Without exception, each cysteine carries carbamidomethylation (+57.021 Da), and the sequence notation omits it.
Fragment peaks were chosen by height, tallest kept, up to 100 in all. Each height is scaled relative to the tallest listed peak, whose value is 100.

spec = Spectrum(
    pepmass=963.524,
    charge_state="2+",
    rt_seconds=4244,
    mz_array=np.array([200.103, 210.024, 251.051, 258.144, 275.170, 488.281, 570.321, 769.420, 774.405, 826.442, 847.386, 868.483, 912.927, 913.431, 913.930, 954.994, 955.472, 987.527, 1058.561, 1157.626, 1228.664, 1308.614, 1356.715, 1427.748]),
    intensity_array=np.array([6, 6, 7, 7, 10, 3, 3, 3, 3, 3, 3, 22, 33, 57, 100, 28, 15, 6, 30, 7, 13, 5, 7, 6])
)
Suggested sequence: KLEQAQAVANVNTANVQK (confidence 99%)
Formula: C81H140N26O28
Bond coverage: 9 of 17
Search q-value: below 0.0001
From protein: ATP-binding protein (PP_4114, Q88FI2)
Annotated peaks: 258.144 -> y2-NH3, 275.170 -> y2, 488.281 -> y4, 570.321 -> b5, 769.420 -> b7, 774.405 -> y7, 826.442 -> b16++, 868.483 -> b8, 954.994 -> p-NH3++, 987.527 -> y9, 1058.561 -> y10, 1157.626 -> y11, 1228.664 -> y12, 1356.715 -> y13, 1427.748 -> y14

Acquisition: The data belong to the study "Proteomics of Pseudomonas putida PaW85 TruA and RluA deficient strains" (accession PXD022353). Sample source (organism): Pseudomonas putida KT2440. Sample details: strain: PaW85 (KT2440 isogenic); material: whole cells; genotype: rluA deletion; medium: M9 glucose + casamino acids; time: mid-log phase. Enzyme: trypsin. The measurements were made on LTQ Orbitrap XL.